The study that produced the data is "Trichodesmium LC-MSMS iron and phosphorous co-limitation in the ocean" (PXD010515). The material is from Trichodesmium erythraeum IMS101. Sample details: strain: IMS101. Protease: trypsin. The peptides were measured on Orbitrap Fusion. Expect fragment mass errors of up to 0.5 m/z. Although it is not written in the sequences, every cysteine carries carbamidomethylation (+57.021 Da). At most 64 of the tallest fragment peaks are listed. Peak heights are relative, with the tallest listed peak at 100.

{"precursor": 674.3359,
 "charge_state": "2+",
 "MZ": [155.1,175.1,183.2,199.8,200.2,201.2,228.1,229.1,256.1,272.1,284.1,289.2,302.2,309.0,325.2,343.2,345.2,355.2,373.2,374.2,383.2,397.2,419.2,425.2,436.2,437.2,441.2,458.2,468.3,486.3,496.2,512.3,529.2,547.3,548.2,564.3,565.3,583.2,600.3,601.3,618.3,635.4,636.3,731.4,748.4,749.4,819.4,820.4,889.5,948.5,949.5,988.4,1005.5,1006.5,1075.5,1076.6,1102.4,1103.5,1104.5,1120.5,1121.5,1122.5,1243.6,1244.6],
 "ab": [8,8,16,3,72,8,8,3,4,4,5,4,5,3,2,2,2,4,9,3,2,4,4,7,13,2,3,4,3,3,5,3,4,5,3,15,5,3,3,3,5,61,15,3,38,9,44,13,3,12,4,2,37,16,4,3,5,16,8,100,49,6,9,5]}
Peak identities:
y10: 1120.5
a2: 200.2
y5: 635.4
y10 isotope: 1121.5
y7: 819.4
y6: 748.4
y9: 1005.5
y10-NH3: 1103.5
y9 isotope: 1006.5
y4: 564.3
y5 isotope: 636.3
y7 isotope: 820.4
y3: 436.2
y8: 948.5
y6 isotope: 749.4
b2: 228.1
y10-NH3 isotope: 1104.5
y1: 175.1
y4-NH3: 547.3
y5-NH3: 618.3
y10-H2O: 1102.4
y4 isotope: 565.3
y8 isotope: 949.5
b5: 529.2
y2-NH3: 272.1
y2: 289.2
y3-NH3: 419.2
b6-NH3: 583.2
b6: 600.3
b5-NH3: 512.3
y6-NH3: 731.4
b3-H2O: 325.2
y9-NH3: 988.4
y3 isotope: 437.2
b3: 343.2
b4-NH3: 383.2
Leading candidate: NLN(deam)GEAIAQFNR (0.99)
PTMs: deamidation on N3
Formula: C57H90N18O20
Calculated mass: 1346.6579 Da
Precursor error: -0.5 ppm
Intensity explained: 81%
Cleavages seen: 10 of 11
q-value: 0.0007
From protein: Caffeoyl-CoA O-methyltransferase (Tery_2976, Q110E0)
Position in protein: 240-251
Order not fixed by the main ion series: N1-L2